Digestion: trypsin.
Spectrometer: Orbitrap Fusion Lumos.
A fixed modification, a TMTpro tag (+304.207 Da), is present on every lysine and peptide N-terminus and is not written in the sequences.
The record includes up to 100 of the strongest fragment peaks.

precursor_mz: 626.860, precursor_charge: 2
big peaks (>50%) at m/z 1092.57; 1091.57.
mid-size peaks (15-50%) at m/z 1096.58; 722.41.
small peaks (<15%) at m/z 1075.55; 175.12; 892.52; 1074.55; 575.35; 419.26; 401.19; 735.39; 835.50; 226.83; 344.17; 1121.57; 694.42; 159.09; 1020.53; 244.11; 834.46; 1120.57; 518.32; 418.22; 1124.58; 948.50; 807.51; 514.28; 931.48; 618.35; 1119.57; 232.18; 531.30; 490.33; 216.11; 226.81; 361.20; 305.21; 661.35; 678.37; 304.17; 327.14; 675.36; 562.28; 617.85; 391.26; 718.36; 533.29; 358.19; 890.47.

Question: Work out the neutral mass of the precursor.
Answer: 1251.705 Da, found by subtracting 1.00728 from the m/z and multiplying the difference by 2.

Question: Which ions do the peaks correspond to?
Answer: 159.09 -> imm. W | 175.12 -> y1 | 304.17 -> VGF internal | 305.21 -> intact tag | 344.17 -> y2-NH3 | 361.20 -> y2 | 391.26 -> a1 | 401.19 -> y3-NH3 | 418.22 -> y3 | 419.26 -> b1 | 490.33 -> a2 | 514.28 -> y4-NH3 | 518.32 -> b2 | 531.30 -> y4 | 575.35 -> b3 | 617.85 -> precursor-H2O(2+) | 618.35 -> precursor-NH3(2+) | 661.35 -> y5-NH3 | 678.37 -> y5 | 694.42 -> a4 | 718.36 -> y6-NH3 | 722.41 -> b4 | 735.39 -> y6 | 807.51 -> a5 | 834.46 -> y7 | 835.50 -> b5 | 892.52 -> b6

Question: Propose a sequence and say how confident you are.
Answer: NVGFIGWR
How sure: high

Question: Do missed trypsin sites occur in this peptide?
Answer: None.

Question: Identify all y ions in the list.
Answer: y1, y2, y3, y4, y5, y6 and y7.

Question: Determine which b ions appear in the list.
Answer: b1, b2, b3, b4, b5 and b6.

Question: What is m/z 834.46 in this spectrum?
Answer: The peak at m/z 834.46 belongs to y7, i.e. the last 7 residues (VGFIGWR), charge 1+.